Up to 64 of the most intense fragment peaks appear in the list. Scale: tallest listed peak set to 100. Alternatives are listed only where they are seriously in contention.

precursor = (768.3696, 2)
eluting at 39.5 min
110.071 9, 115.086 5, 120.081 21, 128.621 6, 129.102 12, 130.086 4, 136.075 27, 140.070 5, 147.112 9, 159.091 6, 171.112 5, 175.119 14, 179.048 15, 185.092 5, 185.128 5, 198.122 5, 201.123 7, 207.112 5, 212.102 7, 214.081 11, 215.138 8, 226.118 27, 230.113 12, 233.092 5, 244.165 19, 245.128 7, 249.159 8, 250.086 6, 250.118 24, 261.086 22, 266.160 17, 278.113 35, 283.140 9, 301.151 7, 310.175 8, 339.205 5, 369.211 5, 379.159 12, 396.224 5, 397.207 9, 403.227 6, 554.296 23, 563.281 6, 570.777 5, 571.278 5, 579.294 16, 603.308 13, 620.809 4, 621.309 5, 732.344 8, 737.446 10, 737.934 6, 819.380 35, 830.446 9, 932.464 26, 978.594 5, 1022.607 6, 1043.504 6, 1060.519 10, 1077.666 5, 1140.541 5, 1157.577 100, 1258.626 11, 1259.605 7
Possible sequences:
- NYTPQLSEAEVER 0.99
Intensity explained: 56%
Bonds covered: 9 of 12
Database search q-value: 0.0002
From protein: Neutrophil collagenase (MMP8, P22894)
Taxon: Homo sapiens
Fragment annotation:
110.071 9 ?, 115.086 5 ?, 120.081 21 ?, 128.621 6 ?, 129.102 12 ?, 130.086 4 ?, 136.075 27 Y immonium, 140.070 5 ?, 147.112 9 ?, 159.091 6 ?, 171.112 5 ?, 175.119 14 y1, 179.048 15 ?, 185.092 5 ?, 185.128 5 ?, 198.122 5 internal PQ-CO, 201.123 7 internal LS, 207.112 5 ?, 212.102 7 ?, 214.081 11 ?, 215.138 8 ?, 226.118 27 internal PQ, 230.113 12 ?, 233.092 5 ?, 244.165 19 ?, 245.128 7 ?, 249.159 8 ?, 250.086 6 ?, 250.118 24 a2, 261.086 22 b2-NH3, 266.160 17 ?, 278.113 35 b2, 283.140 9 ?, 301.151 7 ?, 310.175 8 ?, 339.205 5 ?, 369.211 5 ?, 379.159 12 b3, 396.224 5 ?, 397.207 9 ?, 403.227 6 y3, 554.296 23 ?, 563.281 6 ?, 570.777 5 y10-NH3^2, 571.278 5 y10-NH3^2 M+1, 579.294 16 y10^2, 603.308 13 y5, 620.809 4 y11-H2O^2, 621.309 5 y11-NH3^2, 732.344 8 y6, 737.446 10 ?, 737.934 6 ?, 819.380 35 y7, 830.446 9 ?, 932.464 26 y8, 978.594 5 ?, 1022.607 6 ?, 1043.504 6 y9-NH3, 1060.519 10 y9, 1077.666 5 ?, 1140.541 5 y10-NH3, 1157.577 100 y10, 1258.626 11 y11, 1259.605 7 ?

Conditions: Material from Homo sapiens was analysed. Protease: trypsin. The instrument in this experiment was Q Exactive; ions were fragmented by HCD.